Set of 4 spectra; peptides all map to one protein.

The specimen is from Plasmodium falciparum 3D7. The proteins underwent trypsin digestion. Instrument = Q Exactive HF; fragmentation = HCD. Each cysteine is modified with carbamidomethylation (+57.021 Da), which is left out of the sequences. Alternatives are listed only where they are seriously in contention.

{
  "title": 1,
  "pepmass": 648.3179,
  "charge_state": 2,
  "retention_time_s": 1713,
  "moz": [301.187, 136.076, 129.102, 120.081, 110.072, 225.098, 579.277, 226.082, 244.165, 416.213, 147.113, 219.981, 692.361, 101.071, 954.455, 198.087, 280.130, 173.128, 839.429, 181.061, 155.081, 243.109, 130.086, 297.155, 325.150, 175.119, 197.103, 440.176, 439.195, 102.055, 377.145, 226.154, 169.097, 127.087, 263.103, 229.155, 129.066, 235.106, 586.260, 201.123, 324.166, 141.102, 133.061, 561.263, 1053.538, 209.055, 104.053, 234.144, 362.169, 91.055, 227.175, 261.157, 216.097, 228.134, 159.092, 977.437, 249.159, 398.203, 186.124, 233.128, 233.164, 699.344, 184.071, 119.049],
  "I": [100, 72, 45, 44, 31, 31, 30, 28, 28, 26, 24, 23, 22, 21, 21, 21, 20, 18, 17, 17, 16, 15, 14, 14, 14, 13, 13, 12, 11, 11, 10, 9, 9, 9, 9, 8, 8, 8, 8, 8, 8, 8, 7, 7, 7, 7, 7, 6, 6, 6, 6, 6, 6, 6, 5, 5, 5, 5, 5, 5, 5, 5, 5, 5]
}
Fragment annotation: 101.07 a1, 120.08 imm(F), 127.09 int GP-CO, 129.10 y1-H2O, 130.09 y1-NH3, 136.08 imm(Y), 147.11 y1, 155.08 int GP, 225.10 b2-H2O, 226.08 b2-NH3, 226.15 y2-H2O, 235.11 int DF-CO, 243.11 b2, 244.17 y2, 263.10 int DF, 301.19 y3, 324.17 b3-H2O, 325.15 b3-NH3, 362.17 int VDF, 398.20 y4-H2O, 416.21 y4, 439.20 b4-H2O, 440.18 b4-NH3, 561.26 y5-H2O, 579.28 y5, 586.26 b5-H2O, 692.36 y6, 699.34 b6-H2O, 839.43 y7, 954.46 y8, 977.44 b8-H2O
Best match: QNVDFLYDGPK (confidence 99%)

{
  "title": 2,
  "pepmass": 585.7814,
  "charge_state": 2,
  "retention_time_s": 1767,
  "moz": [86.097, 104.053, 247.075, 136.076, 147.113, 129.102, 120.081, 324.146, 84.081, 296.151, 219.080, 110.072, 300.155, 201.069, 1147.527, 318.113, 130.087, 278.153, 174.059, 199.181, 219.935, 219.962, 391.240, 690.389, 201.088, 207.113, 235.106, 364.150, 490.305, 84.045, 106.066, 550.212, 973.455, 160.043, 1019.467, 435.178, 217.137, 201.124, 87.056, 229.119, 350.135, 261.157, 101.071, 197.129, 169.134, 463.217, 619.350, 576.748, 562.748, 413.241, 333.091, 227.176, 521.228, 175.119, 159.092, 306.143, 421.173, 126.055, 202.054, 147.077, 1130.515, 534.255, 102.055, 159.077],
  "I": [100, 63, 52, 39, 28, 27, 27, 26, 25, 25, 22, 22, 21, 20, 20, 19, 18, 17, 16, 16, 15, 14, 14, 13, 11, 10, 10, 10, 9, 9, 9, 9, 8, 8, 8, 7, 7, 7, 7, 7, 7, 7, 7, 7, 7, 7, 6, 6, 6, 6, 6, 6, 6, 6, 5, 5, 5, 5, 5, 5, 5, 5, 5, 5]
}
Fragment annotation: 84.05 imm(E-H2O), 84.08 imm(K-NH3), 86.10 imm(L/I), 102.06 imm(E), 104.05 imm(M), 129.10 y1-H2O, 130.09 y1-NH3, 136.08 imm(Y), 147.11 y1, 201.09 int AE, 201.12 int EV-CO, 207.11 int AY-CO, 219.08 a2, 229.12 int EV, 235.11 int AY, 247.08 b2, 278.15 y2, 300.16 int AEV, 318.11 b3, 350.14 int DAY, 364.15 int YAE, 391.24 y3, 413.24 int AEVL, 421.17 int DAYA, 463.22 int YAEV, 490.31 y4, 619.35 y5, 690.39 y6
Best match: MDAYAEVLMK (confidence 99%)

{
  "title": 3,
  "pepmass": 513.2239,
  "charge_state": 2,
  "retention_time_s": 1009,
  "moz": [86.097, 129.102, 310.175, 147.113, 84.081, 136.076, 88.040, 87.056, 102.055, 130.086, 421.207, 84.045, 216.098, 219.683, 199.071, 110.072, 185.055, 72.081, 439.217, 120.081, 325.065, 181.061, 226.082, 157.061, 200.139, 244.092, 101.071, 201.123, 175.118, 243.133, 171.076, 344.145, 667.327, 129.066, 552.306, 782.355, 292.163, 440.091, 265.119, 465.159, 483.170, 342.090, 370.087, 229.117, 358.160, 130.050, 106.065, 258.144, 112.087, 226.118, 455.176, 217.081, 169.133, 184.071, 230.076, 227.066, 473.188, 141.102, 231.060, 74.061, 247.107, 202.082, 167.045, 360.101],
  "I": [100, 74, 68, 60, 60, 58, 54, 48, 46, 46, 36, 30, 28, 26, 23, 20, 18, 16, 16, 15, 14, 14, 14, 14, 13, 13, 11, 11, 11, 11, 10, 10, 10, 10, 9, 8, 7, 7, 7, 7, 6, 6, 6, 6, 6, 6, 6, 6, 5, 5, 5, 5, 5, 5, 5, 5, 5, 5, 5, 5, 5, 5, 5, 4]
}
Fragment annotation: 84.05 imm(E-H2O), 84.08 imm(K-NH3), 86.10 imm(L/I), 87.06 a1, 88.04 imm(D), 102.06 imm(E), 129.10 y1-H2O, 130.09 y1-NH3, 136.08 imm(Y), 147.11 y1, 201.12 int DI-CO, 216.10 a2, 226.08 b2-H2O, 227.07 b2-NH3, 229.12 int DI, 231.06 int DD, 243.13 int IE, 244.09 b2, 292.16 y2-H2O, 310.18 y2, 342.09 b3-NH3, 344.15 int DDI, 358.16 int DIE, 360.10 int EDD, 421.21 y3-H2O, 439.22 y3, 473.19 int EDDI, 552.31 y4, 667.33 y5, 782.36 y6
Best match: NEDDIEYK (confidence 99%)

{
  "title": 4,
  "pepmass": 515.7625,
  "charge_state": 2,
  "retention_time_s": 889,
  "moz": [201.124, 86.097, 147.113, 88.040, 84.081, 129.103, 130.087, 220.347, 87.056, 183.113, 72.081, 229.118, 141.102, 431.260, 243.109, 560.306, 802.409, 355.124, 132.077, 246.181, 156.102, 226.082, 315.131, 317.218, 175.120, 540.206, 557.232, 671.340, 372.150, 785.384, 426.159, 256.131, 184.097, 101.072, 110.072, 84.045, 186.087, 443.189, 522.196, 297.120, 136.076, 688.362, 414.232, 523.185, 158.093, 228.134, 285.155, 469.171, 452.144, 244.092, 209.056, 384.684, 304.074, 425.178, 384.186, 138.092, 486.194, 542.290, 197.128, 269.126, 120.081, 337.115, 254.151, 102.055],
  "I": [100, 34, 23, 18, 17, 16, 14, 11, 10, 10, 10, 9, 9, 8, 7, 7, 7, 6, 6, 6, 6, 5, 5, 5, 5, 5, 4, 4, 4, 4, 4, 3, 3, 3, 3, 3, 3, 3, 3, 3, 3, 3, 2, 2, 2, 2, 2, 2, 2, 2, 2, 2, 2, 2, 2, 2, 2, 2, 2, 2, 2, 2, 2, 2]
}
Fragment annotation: 72.08 imm(V), 84.05 imm(E-H2O), 84.08 imm(K-NH3), 86.10 imm(L/I), 87.06 imm(N), 88.04 a1, 101.07 imm(Q), 102.06 imm(E), 129.10 y1-H2O, 130.09 y1-NH3, 147.11 y1, 158.09 int NA-CO, 186.09 int NA, 201.12 a2, 226.08 int EN-H2O, 228.13 int LN, 229.12 b2, 243.11 int NQ, 244.09 int EN, 246.18 y2, 285.16 int NAV, 297.12 int ENA-H2O, 315.13 int ENA, 317.22 y3, 372.15 int NQE, 414.23 y4-NH3, 431.26 y4, 443.19 int QENA, 486.19 int NQEN, 542.29 y5-H2O, 560.31 y5, 671.34 y6-NH3, 688.36 y6, 785.38 y7-NH3, 802.41 y7
Best match: DLNQENAVK (confidence 99%)

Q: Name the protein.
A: Fumarate hydratase (PF3D7_0927300, Q8I2N6).

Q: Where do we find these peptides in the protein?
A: NEDDIEYK (53-60), QNVDFLYDGPK (305-315), DLNQENAVK (491-499), MDAYAEVLMK (584-593).

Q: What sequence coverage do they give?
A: Together they cover 38 out of 681 residues (6%).